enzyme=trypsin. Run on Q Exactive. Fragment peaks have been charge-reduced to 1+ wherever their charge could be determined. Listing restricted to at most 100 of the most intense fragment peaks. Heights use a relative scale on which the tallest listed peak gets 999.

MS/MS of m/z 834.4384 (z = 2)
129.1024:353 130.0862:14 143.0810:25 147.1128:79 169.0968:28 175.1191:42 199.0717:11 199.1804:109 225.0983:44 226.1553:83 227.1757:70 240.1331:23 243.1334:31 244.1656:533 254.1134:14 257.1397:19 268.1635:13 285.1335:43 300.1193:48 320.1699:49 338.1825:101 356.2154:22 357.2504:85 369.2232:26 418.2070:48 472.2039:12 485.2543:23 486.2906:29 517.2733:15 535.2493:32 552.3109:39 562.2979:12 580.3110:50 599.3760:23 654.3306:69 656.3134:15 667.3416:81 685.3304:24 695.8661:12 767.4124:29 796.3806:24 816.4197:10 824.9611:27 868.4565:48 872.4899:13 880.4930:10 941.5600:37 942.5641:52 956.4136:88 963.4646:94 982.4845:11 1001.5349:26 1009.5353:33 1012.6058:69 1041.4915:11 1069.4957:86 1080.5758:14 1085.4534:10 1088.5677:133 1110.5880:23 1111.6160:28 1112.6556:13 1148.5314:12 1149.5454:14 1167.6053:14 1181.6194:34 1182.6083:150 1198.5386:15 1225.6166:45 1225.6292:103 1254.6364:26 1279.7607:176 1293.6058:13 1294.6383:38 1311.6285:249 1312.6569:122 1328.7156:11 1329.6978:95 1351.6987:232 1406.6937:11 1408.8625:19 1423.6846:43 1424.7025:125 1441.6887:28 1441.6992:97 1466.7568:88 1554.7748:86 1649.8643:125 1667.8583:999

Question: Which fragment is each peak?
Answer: y1 +K at 147.1128; y2 +P at 244.1656; y3 +L at 357.2504; y4 +E at 486.2906; y5 +L at 599.3760; y7 +C(+57.02)I at 872.4899; y8 +E at 1001.5349; y9 +S at 1088.5677; y10 +H at 1225.6292; y11 +S at 1312.6569; y12 +E at 1441.6992; y13 +L at 1554.7748; b2 +IL at 227.1757; b3 +E at 356.2154; b5 +SH at 580.3110; b6 +S at 667.3416; b7 +E at 796.3806; b8 +C(+57.02) at 956.4136; b9 +I at 1069.4957; b9 2+ at 535.2493; b11 +LE at 1311.6285; b11 2+ at 656.3134; b12 +L at 1424.7025; y1-H2O at 129.1024; y1-NH3 at 130.0862; y2-H2O at 226.1553; y11-H2O at 1294.6383; y12-H2O at 1423.6846; b5-H2O at 562.2979; b11-H2O at 1293.6058; b12-H2O at 1406.6937; a2 at 199.1804; a5 at 552.3109; p at 1667.8583

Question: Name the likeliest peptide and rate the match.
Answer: {"ILESHSEC(+57.02)ILELPK": "high, 99%"}

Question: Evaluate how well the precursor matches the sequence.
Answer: The calculated value is m/z 834.4373, and the resulting error is +1.3 ppm.

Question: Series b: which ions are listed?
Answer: b2, b3, b5, b6, b7, b8, b9, b11 and b12.